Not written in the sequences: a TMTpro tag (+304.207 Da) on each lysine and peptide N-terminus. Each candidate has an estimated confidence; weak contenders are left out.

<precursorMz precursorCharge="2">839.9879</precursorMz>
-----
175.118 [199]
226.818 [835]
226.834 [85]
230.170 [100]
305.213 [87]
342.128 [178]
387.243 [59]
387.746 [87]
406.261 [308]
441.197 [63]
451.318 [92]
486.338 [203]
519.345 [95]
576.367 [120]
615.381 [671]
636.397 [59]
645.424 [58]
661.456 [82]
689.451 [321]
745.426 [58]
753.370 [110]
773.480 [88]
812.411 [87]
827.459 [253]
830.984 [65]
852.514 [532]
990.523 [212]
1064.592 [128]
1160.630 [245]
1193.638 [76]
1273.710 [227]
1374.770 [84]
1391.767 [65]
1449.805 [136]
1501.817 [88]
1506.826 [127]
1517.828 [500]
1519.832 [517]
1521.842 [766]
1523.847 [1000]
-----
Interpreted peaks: 175.118 (y1+ +R), 486.338 (y4+ +VVL), 615.381 (y5+ +E), 827.459 (y7+ +PD), 990.523 (y8+ +Y), 1160.630 (y10+ +GL), 1273.710 (y11+ +L), 406.261 (b1+ +T), 519.345 (b2+ +L), 576.367 (b3+ +G), 689.451 (b4+ +L), 852.514 (b5+ +Y), 1064.592 (b7+ +PD), 1193.638 (b8+ +E), 1391.767 (b10+ +VV), 661.456 (a4+), 830.984 (precursor-H2O++), 342.128 (int PDE), 441.197 (int PDEV), 305.213 (whole tag)
Leading candidate: TLGLYPDEVVLR (99%)
Elemental formula: C71[13C]7H128N16[15N]2O22; Precursor mass error: -0.8 ppm; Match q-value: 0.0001; Measured neutral mass: 1677.961 Da; Order taken from the database: P6-D7

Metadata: The enzyme used for digestion was trypsin. For these measurements the instrument was Orbitrap Fusion Lumos.